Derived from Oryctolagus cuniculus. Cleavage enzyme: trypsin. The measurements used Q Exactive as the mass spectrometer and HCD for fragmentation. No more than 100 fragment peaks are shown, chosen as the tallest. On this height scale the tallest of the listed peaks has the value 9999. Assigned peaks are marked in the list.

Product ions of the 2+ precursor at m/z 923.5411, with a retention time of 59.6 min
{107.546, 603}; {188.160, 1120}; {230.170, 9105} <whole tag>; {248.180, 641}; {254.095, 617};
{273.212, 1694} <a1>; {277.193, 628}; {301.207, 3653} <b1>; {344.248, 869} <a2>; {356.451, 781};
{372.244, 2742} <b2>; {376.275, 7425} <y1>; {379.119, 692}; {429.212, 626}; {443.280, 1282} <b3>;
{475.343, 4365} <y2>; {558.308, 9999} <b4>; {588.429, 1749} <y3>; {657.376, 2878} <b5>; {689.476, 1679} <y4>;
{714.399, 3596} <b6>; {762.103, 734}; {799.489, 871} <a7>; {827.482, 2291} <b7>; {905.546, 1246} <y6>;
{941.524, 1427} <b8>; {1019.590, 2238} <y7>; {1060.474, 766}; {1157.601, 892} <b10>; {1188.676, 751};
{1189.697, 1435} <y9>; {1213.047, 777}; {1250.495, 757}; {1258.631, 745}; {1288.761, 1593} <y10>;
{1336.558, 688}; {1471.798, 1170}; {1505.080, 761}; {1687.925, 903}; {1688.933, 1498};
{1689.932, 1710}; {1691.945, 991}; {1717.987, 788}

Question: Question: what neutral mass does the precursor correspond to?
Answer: 1845.068 Da [(m/z − 1.00728) × 2].

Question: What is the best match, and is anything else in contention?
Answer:
1. [TMT6plex]-AAADVGINSETIVK[TMT6plex] (0.99)

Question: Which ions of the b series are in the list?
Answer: b1, b2, b3, b4, b5, b6, b7, b8 and b10.

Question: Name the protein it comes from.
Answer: Uncharacterized protein (MTHFD2, G1SNF2), residues 91 to 104.

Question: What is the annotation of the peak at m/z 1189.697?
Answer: The annotation at m/z 1189.697 is y9, which stands for the last 9 residues (GINSETIVK), charge 1+.

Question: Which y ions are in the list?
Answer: y1, y2, y3, y4, y6, y7, y9 and y10.